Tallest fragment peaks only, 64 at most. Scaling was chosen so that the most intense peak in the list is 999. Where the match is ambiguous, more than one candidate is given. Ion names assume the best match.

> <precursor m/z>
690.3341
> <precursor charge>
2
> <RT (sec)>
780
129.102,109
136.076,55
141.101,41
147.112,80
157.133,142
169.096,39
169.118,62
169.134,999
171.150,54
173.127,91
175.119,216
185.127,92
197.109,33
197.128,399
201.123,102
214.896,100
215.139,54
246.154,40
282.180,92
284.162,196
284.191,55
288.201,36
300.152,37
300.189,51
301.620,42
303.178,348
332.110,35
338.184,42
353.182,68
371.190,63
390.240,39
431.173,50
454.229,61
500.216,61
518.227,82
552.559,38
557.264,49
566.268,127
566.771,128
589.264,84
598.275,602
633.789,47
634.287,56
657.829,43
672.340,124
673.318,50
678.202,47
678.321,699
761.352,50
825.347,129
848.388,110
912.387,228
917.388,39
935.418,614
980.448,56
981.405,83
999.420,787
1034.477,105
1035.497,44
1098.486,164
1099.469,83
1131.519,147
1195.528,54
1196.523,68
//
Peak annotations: 175.12 = y1, 246.15 = y2, 303.18 = y3, 678.32 = y6, 825.35 = y7, 912.39 = y8, 999.42 = y9, 500.22 = y9²⁺, 1098.49 = y10, 1195.53 = y11, 598.28 = y11²⁺, 633.79 = y12²⁺, 185.13 = b2, 282.18 = b3, 761.35 = y7-CH4SO, 848.39 = y8-CH4SO, 935.42 = y9-CH4SO, 981.41 = y9-H2O, 589.26 = y11-H2O²⁺, 157.13 = a2, 141.10 = int(AP-CO), 169.10 = int(AP), 169.13 = int(PV-CO), 197.13 = int(PV), 284.16 = int(PVS), 371.19 = int(PVSS), 518.23 = int(PVSSM(ox)), 136.08 = imm Y, 634.29 = y12²⁺ isotope, 1196.52 = y11 isotope
Sequences that fit:
1) LAPVSSM(ox)PYDGAR | 0.99
Monoisotopic mass: 1378.6551 Da; Precursor mass error: -1.1 ppm; Bonds covered: 10 of 12; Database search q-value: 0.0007; Measured neutral mass: 1378.654 Da

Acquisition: Digestion protease: trypsin. Spectra from Q Exactive HF, fragmentation method HCD.